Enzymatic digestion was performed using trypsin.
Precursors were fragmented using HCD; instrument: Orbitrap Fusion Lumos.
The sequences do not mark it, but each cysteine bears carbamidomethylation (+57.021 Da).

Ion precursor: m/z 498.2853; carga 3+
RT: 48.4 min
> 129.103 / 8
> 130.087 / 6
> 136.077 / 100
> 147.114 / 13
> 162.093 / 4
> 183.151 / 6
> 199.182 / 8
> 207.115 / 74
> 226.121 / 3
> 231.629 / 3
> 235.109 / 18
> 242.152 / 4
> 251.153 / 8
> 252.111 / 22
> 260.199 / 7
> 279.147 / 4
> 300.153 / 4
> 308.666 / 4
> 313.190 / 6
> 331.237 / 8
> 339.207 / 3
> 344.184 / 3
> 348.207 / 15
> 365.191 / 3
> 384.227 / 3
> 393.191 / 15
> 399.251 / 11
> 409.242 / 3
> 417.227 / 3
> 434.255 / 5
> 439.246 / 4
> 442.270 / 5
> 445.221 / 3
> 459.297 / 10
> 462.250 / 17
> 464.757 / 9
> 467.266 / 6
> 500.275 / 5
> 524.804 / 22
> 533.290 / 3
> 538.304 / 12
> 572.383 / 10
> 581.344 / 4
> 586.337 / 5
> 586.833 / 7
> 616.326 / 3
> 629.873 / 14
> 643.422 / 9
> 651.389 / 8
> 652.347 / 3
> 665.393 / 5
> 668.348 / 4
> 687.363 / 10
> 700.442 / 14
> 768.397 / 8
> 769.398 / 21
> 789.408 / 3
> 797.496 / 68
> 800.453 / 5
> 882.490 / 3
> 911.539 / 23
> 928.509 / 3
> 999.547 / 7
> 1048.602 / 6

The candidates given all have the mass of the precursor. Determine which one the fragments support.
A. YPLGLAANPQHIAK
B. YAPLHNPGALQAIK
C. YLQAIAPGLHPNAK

Pick B, YAPLHNPGALQAIK.

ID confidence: near certain
Assignments: {"y1": 147.114, "y2": 260.199, "y3": 331.237, "y4": 459.297, "y5": 572.383, "y6": 643.422, "y7": 700.442, "y8": 797.496, "y8++": 399.251, "y9": 911.539, "y10": 1048.602, "y10++": 524.804, "y11++": 581.344, "y12++": 629.873, "y13++": 665.393, "b2": 235.109, "y1-H2O": 129.103, "y1-NH3": 130.087, "y4-NH3": 442.270, "a2": 207.115, "int(PGA)": 226.121, "int(LQ)": 242.152, "int(LH)": 251.153, "int(HN)": 252.111, "int(ALQ)": 313.190, "int(PGAL)": 339.207, "int(PLH)": 348.207, "int(ALQA)": 384.227, "int(PLHN)": 462.250, "int(PGALQ)": 467.266, "int(PGALQA)": 538.304, "int(PLHNPG)": 616.326, "Imm-Y": 136.077}